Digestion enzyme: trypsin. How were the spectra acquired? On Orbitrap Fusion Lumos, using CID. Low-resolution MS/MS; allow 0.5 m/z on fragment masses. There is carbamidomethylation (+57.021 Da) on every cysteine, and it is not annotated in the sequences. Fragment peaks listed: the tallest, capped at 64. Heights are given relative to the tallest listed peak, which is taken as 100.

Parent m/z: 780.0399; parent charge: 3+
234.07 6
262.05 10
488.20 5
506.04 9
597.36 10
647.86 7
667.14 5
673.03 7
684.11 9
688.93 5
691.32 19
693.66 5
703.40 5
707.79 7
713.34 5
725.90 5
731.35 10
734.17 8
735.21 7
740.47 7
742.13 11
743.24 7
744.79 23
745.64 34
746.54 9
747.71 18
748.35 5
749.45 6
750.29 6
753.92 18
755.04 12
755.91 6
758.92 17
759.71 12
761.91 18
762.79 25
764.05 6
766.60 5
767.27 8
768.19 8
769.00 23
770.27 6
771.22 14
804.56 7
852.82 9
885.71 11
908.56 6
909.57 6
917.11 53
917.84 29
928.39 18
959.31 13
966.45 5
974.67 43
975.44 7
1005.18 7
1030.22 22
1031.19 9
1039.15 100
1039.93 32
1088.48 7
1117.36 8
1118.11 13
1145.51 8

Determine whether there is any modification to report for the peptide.
Negative.

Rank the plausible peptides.
- NFEDPSVKFEGEDLNEDILK	99%

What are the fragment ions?
- y18++, 1039.15
- y16++, 917.11
- y17++, 974.67
- b13++, 747.71
- b7-H2O, 771.22
- y8, 959.31
- y19+++, 742.13
- b10++, 597.36
- y6, 731.35
- b2, 262.05
- b4, 506.04
- b15-NH3++ or b15-H2O++, 852.82
- y10, 1145.51
- b14++, 804.56
- y9, 1088.48
- a2, 234.07
- y4, 488.20
- y6-H2O, 713.34

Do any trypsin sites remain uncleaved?
1, C-terminal to K8.

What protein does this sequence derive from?
Protein disulfide-isomerase (PIBRA_LOCUS9212, A0A9P0TII2, Pieris brassicae), residues 206 to 225.

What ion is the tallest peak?
At m/z 1039.15 the ion is y18++, which denotes the last 18 residues (EDPSVKFEGEDLNEDILK), charge 2+.

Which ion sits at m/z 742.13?
The peak at m/z 742.13 belongs to y19+++, i.e. the last 19 residues (FEDPSVKFEGEDLNEDILK), charge 3+.